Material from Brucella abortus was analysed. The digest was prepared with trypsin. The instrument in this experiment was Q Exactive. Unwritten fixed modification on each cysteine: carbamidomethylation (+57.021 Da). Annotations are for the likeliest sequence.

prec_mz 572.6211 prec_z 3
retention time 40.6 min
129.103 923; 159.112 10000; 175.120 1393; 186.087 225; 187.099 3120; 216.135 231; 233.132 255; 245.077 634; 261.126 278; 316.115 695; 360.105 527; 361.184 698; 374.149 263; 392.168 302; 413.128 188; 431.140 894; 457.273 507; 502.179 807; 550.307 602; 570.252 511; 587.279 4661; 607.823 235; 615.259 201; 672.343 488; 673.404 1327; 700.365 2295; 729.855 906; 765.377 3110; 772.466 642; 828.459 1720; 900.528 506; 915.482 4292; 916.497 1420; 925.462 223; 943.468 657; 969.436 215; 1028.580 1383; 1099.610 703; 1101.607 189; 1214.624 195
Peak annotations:
175.120  y1 +R
361.184  y3 +GE
587.279  y5 +PE
700.365  y6 +L
828.459  y7 +K
915.482  y8 +S
1028.580  y9 +L
1099.610  y10 +A
550.307  y10++
1214.624  y11 +D
607.823  y11++
672.343  y12++ +E
729.855  y13++ +D
765.377  y14++ +A
570.252  y5-NH3
159.112  a2
216.135  internal SK
245.077  internal DE
316.115  internal ADE
360.105  internal DED
431.140  internal ADED
Candidate sequences:
1. SVADEDALSKLPEGER (almost certain, 99%)
Modified residues: none | Elemental formula: C71H118N20O29 | Monoisotopic mass: 1714.8374 Da | Explained intensity: 75% | Cleavages seen: 12 of 15